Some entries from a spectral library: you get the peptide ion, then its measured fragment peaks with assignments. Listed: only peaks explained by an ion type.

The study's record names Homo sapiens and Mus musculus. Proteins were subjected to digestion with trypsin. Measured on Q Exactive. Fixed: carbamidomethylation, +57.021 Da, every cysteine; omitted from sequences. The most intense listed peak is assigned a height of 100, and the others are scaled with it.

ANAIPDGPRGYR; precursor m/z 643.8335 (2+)
112.087:2 immonium R-NH3
157.133:7 internal AI-CO
158.092:3 a2
169.060:2 b2-NH3
175.119:17 y1
185.128:6 internal AI
186.087:20 b2
229.130:1 a3
257.124:54 b3
342.213:5 a4
344.678:2 y6-NH3++
353.192:100 y6++
370.207:6 b4
395.205:2 y3
450.719:4 y8-NH3++
459.236:19 y8++
515.777:2 y9++
551.289:3 y10++
582.292:1 b6
608.317:2 y11++
608.813:2 y11++ isotope
634.829:3 precursor-H2O++
635.329:7 precursor-NH3++
688.353:6 y6-NH3
705.379:10 y6
803.375:1 y7-NH3
875.443:5 b9-NH3
899.446:4 y8-H2O
900.434:19 y8-NH3
917.455:12 y8
1084.560:2 y10-NH3
1112.542:3 b11
Reliability: firm

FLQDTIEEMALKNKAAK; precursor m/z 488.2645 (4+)
147.113:47 y1
200.138:13 y2-H2O
218.149:22 y2
233.164:72 a2
261.158:28 b2
289.183:13 y3
327.130:26 internal QDT-H2O
345.139:15 internal QDT
386.755:20 y7++
422.271:19 y8++
531.323:27 y5
543.309:24 y10-H2O++
552.315:73 y10++
605.292:45 b5
607.830:52 y11-H2O++
616.836:100 y11++
659.420:36 y6
673.378:31 y12++
772.506:15 y7
781.409:22 y14++
843.538:36 y8
Reliability: firm

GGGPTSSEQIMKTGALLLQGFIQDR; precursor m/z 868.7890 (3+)
181.096:6 internal PT-H2O
185.128:6 internal AL
199.107:7 internal PT
238.119:7 internal GPT-H2O
242.150:12 internal QI
256.131:6 internal GPT
260.143:11 internal MK
269.124:6 b4
272.133:6 y2-H2O
290.145:10 y2
343.196:11 internal TGAL
352.160:10 b5-H2O
358.209:8 internal KTGA
370.172:11 b5
418.201:14 y3
432.222:8 y7++
457.203:9 b6
531.289:13 y4
678.350:20 y5
735.376:100 y6
801.346:8 b9
845.966:8 y15++
846.419:16 y7-NH3
863.436:93 y7
914.427:11 b10
966.533:8 y17++
976.517:80 y8
1045.461:10 b11
1089.612:40 y9
1118.096:12 y20++
1202.678:19 y10
1330.758:12 y12
1431.801:10 y13
Reliability: firm

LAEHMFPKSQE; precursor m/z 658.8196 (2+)
104.053:32 immonium M
110.071:69 immonium H
120.081:57 immonium F
157.133:62 a2
185.129:89 b2
346.123:27 y3-NH3
363.149:28 y3
451.228:31 b4
502.236:31 y8++
582.268:46 b5
588.298:100 y5
650.310:52 precursor-NH3++
729.336:90 b6
735.366:45 y6
Reliability: firm